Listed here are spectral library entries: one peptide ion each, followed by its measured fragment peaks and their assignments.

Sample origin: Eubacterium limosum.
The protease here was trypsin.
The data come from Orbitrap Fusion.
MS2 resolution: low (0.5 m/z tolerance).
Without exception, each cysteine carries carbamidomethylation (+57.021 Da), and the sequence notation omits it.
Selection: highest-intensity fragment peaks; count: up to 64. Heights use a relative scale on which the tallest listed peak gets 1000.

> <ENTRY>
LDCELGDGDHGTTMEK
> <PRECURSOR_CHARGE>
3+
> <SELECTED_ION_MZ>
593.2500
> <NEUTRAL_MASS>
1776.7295
mass/charge|Rel. Int.|Annotation
201.3|31|
229.1|77|b2
290.1|22|
355.1|52|
389.2|57|
402.3|59|
403.3|24|
409.2|27|
486.0|25|
488.4|210|y9++ or b9++
489.4|32|
500.3|25|
503.9|50|
511.6|72|
517.5|439|y14+++
518.2|74|b4
523.8|49|
540.8|44|
541.9|36|
545.7|46|
551.9|35|
555.6|32|
556.8|22|
558.3|534|
559.0|186|
559.9|29|
562.5|27|
565.5|53|
566.8|187|
567.6|73|
574.4|510|y11++
575.4|141|
577.9|25|
578.9|37|
581.2|39|
582.0|46|
584.0|93|
585.2|68|
587.4|202|prec-H2O+++
613.4|25|
630.8|244|y12++
631.5|270|
666.3|58|y6
686.3|52|
687.1|53|
695.6|286|y13++
696.4|78|
703.6|28|
728.6|110|
729.5|25|
733.4|32|
755.6|38|
766.7|82|
767.6|93|
768.4|25|
775.5|1000|y14++
776.5|333|
803.4|48|
824.2|39|
824.9|35|
833.1|408|y15++
833.9|142|
834.7|26|
838.1|38|
Est. probability: 99%